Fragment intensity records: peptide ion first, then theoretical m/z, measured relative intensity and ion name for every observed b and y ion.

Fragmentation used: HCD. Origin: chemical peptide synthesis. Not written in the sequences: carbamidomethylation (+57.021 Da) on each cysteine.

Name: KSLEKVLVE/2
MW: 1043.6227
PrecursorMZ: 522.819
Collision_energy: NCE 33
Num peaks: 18
148.060 95 y1
216.134 19 b2
247.129 100 y2
329.218 27 b3
343.216 14 b6²⁺
360.213 14 y3
399.758 35 b7²⁺
449.292 51 b8²⁺
458.261 49 b4
459.281 8 y4
586.356 46 b5
587.376 27 y5
685.424 65 b6
716.419 19 y6
798.508 86 b7
829.503 24 y7
897.577 24 b8
916.535 59 y8

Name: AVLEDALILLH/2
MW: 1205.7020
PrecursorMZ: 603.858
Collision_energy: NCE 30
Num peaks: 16
156.077 47 y1
171.113 100 b2
269.161 43 y2
284.197 39 b3
382.245 58 y3
413.239 26 b4
495.329 39 y4
518.805 12 y9²⁺
528.266 3 b5
599.304 9 b6
608.413 27 y5
679.450 28 y6
712.388 6 b7
794.477 95 y7
923.520 72 y8
1036.604 68 y9

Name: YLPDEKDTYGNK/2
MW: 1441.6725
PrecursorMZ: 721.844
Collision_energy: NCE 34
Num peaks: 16
147.113 10 y1
261.156 8 y2
277.155 12 b2
318.177 17 y3
413.209 2 y7²⁺
477.730 8 y8²⁺
481.241 13 y4
535.243 13 y9²⁺
582.288 25 y5
583.770 100 y10²⁺
640.312 6 y11²⁺
697.315 28 y6
825.410 18 y7
954.453 26 y8
1069.480 27 y9
1166.532 58 y10

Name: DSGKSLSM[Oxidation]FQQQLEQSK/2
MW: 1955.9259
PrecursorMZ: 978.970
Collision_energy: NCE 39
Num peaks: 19
147.113 38 y1
203.066 23 b2
234.145 100 y2
260.088 10 b3
362.203 42 y3
388.183 31 b4
475.215 64 b5
491.246 67 y4
568.291 7 y9²⁺
588.299 25 b6
604.330 64 y5
613.280 9 b11²⁺
675.331 8 b7
732.389 27 y6
822.366 15 b8
860.447 22 y7
988.506 9 y8
1097.493 12 b10
1135.574 17 y9

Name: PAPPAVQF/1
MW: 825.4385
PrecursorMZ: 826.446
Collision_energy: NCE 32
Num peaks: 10
169.097 6 b2
266.150 13 b3
294.145 2 y2
363.203 2 b4
393.213 1 y3
434.240 4 b5
533.308 7 b6
561.303 9 y5
658.356 100 y6
661.367 4 b7

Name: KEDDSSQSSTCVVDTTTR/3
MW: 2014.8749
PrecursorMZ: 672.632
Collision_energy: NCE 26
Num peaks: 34
175.119 2 y1
276.167 4 y2
346.682 5 y6²⁺
373.172 1 b3
377.214 7 y3
395.664 3 b7²⁺
396.217 3 y7²⁺
439.180 7 b8²⁺
476.232 15 y8²⁺
478.262 22 y4
482.696 2 b9²⁺
488.199 3 b4
526.756 8 y9²⁺
533.220 3 b10²⁺
570.272 2 y10²⁺
575.231 3 b5
593.289 66 y5
613.236 8 b11²⁺
662.263 7 b6
662.770 11 b12²⁺
692.357 100 y6
712.304 5 b13²⁺
769.817 2 b14²⁺
790.321 15 b7
791.426 39 y7
820.341 2 b15²⁺
877.353 13 b8
951.456 33 y8
964.385 11 b9
1052.504 11 y9
1065.433 11 b10
1139.536 3 y10
1225.464 11 b11
1324.532 8 b12